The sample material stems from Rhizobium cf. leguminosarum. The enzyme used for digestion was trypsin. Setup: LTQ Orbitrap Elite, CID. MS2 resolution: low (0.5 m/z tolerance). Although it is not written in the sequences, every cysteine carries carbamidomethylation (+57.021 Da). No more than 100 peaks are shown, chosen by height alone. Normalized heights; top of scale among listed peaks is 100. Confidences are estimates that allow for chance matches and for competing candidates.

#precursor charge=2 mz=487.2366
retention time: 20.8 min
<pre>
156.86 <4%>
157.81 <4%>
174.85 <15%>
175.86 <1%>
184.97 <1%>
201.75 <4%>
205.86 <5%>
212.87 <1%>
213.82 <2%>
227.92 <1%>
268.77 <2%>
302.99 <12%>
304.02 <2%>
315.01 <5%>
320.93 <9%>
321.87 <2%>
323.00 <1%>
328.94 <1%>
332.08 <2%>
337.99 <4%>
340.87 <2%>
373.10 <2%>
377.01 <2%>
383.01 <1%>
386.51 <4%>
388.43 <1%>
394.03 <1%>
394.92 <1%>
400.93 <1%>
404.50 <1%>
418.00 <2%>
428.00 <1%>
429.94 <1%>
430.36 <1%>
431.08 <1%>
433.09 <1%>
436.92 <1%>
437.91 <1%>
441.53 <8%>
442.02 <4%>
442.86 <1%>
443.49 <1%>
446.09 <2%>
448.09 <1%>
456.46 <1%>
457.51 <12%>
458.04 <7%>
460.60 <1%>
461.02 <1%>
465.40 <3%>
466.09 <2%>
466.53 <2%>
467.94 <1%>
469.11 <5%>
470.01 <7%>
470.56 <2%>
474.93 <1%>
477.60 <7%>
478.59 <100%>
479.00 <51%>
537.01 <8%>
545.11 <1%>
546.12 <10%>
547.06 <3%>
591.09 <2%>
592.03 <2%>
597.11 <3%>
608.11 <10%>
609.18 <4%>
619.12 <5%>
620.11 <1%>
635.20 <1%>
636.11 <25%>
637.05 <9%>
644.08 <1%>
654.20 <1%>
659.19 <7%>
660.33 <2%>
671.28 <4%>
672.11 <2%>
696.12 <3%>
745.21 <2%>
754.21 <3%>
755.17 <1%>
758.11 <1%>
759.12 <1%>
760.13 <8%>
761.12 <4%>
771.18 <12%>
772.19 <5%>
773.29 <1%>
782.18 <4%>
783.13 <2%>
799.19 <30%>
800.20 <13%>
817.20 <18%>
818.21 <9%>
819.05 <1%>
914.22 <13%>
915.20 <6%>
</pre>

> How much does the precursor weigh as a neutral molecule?
Result 972.459 Da; calc: (m/z − 1.00728) × 2.

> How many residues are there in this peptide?
Residues: 7.

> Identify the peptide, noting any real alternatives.
RGYCVYR
Confidence in the match: 99%

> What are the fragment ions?
  156.86 y1-H2O
  174.85 y1
  320.93 y2-NH3
  337.99 y2
  479.00 precursor-NH3++
  537.01 b4
  597.11 y4
  608.11 a5
  619.12 b5-NH3
  620.11 b5-NH3 isotope
  636.11 b5
  637.05 b5 isotope
  760.13 y5
  761.12 y5 isotope
  771.18 a6
  782.18 b6-NH3
  783.13 b6-NH3 isotope
  799.19 b6
  817.20 y6
  818.21 y6 isotope

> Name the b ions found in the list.
b4, b5 and b6.

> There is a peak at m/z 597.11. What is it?
m/z 597.11 represents y4, namely the last 4 residues (CVYR), charge 1+.